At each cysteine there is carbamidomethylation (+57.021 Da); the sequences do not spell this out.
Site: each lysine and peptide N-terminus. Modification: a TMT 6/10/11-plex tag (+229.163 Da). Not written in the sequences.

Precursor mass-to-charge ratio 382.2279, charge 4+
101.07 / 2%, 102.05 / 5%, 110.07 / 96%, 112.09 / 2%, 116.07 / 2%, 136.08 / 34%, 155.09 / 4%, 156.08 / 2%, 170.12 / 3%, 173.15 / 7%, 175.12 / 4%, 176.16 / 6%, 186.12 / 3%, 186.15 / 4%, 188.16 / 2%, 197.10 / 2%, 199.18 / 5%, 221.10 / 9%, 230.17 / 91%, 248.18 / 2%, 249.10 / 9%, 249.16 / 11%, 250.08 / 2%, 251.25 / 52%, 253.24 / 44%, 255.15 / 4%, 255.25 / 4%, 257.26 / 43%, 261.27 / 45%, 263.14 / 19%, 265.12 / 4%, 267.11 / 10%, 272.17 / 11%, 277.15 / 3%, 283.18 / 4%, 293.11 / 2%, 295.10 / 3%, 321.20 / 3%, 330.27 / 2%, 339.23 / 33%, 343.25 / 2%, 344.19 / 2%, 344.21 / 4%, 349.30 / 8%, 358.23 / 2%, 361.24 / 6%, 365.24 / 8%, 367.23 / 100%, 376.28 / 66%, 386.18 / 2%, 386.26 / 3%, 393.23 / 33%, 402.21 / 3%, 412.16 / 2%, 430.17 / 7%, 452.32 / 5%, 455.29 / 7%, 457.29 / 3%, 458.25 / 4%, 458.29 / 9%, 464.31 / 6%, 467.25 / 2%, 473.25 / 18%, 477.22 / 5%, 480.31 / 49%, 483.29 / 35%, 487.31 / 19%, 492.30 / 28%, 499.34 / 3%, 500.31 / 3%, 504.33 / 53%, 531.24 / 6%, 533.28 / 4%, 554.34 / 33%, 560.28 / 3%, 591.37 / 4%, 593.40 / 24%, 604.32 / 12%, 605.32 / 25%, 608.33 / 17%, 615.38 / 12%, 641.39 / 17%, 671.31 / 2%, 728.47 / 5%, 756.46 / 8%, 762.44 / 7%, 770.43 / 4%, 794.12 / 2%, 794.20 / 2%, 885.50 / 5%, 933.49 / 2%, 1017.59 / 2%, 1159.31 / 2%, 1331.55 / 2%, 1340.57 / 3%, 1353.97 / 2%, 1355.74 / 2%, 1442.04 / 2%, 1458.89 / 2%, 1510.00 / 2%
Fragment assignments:
| m/z | ion |
|---|---|
| 367.23 | b1 |
| 110.07 | immonium H |
| 230.17 | whole tag |
| 376.28 | y1 |
| 504.33 | y2 |
| 480.31 | b2 |
| 136.08 | immonium Y |
| 339.23 | a1 |
| 593.40 | b3 |
| 487.31 | y2-17 |
| 641.39 | y3 |
| 249.16 | LY-28 internal |
| 267.11 | EH internal |
| 249.10 | EH-18 internal |
| 756.46 | b4 |
| 430.17 | YEH internal |
| 452.32 | a2 |
| 885.50 | b5 |
| 728.47 | a4 |
| 102.05 | immonium E |
| 770.43 | y4 |
| 458.25 | y5-18^2 |
| 265.12 | YE-28 internal |
| 277.15 | LY internal |
| 321.20 | y3^2 |
| 101.07 | immonium Q |
| 293.11 | YE internal |
| 412.16 | YEH-18 internal |
| 467.25 | y5^2 |
Interpretation: HLLYEHQK
Match probability: 99%
Modified residues: only the fixed ones
Elemental formula: C65[13C]8H114N16[15N]2O17
Calculated mass: 1524.8818 Da
Backbone bonds with an ion: 7 of 7
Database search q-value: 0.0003

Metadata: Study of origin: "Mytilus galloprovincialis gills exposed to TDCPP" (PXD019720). The biological material was derived from Mytilus galloprovincialis. Experimental condition: run type: fraction series; material: gills; mixed conditions: control, solvent control (acetone) and TDCPP 10 µg/L at 7 and 28 days; extract: high pH reversed-phase peptide fraction; fraction: fraction 5. The protein sample was treated with trypsin for digestion. What were the spectra measured on? LTQ Orbitrap Elite.